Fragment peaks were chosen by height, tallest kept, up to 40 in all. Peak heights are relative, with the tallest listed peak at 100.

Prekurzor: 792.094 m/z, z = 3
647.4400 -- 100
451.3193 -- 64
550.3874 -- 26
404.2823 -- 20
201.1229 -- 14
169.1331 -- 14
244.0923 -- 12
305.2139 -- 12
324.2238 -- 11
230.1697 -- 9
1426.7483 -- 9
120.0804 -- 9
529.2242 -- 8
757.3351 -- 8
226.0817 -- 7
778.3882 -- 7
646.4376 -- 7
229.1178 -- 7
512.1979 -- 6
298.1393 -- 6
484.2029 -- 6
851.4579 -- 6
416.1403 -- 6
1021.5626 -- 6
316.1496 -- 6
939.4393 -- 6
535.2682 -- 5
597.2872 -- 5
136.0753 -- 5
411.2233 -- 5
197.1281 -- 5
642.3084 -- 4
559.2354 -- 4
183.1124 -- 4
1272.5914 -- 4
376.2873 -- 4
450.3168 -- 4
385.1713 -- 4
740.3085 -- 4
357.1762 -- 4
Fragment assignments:
mz,ion
451.3193,y1
550.3874,y2
647.4400,y3
324.2238,y3(2+)
229.1178,b2
529.2242,b5
642.3084,b6
757.3351,b7
1272.5914,b12
512.1979,b5-NH3
740.3085,b7-NH3
939.4393,b9-H2O
201.1229,a2
169.1331,internal-VP-CO
197.1281,internal-VP
226.0817,internal-NE-H2O
244.0923,internal-NE
298.1393,internal-DLS-H2O
316.1496,internal-DLS
357.1762,internal-NEL
416.1403,internal-DGNE
305.2139,tag ion
Candidate: LDGNELDLSLSDLNEVPVK[+304.2071] - probable
Modified residues: a TMTpro tag on K19
Formula: C97[13C]7H173N23[15N]2O37
Share of listed intensity explained: 73%
Backbone bonds with an ion: 8 of 18
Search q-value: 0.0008
From protein: Leucine-rich repeat-containing protein 59 (Lrrc59, Q922Q8)
Residues: 15-33
Taxon: Mus musculus
Stretches of unproven order: L1-D2, G3-E5, L8-D12, L13-V16

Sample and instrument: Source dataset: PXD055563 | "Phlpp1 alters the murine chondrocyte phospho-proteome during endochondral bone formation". The specimen is from Mus musculus. The sample: material: chondrocytes; extract: total protein (unenriched); fraction: 04. Peptides were generated by digestion with trypsin. The mass spectrometer was Orbitrap Fusion Lumos.